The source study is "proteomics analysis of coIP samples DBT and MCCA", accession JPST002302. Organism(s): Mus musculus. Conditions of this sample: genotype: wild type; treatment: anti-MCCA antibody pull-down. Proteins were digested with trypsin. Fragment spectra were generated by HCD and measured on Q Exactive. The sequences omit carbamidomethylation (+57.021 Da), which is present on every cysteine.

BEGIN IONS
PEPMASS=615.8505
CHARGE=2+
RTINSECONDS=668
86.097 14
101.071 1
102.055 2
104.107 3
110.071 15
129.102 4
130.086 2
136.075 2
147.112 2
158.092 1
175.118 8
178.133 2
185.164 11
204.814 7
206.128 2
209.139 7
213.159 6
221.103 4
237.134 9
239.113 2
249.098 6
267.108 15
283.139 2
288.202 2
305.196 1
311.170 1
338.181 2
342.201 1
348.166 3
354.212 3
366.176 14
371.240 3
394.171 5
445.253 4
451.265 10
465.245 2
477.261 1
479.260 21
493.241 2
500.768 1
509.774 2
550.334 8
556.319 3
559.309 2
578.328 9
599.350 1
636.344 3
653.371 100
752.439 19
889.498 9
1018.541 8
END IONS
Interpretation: LVEHVPGQPVR
Estimated probability: 0.99
Alternative assignments: none close
PTMs: none; Theoretical neutral mass: 1229.6881 Da; Precursor mass error: -1.3 ppm; Backbone bonds with an ion: 8 of 10; Source protein: Laminin subunit alpha-2 (Lama2, Q60675); Residues: 65-75; Species: Mus musculus
Fragment matches: 653.371: y6; 479.260: b4; 752.439: y7; 110.071: immonium H; 267.108: int. EH; 366.176: int. VEH; 86.097: immonium L/I; 185.164: a2; 451.265: a4; 578.328: b5; 889.498: y8; 237.134: int. HV; 175.118: y1; 1018.541: y9; 550.334: a5; 209.139: int. HV-CO; 249.098: int. EH-H2O; 213.159: b2; 445.253: y8^2; 354.212: y3-NH3; 348.166: int. VEH-H2O; 636.344: y6-NH3; 371.240: y3; 556.319: y5; 465.245: int. VEHV; 239.113: int. EH-CO; 509.774: y9^2; 283.139: int. PGQ; 559.309: y10^2; 102.055: immonium E; 101.071: immonium Q; 158.092: y1-NH3; 500.768: y9-H2O^2; 342.201: b3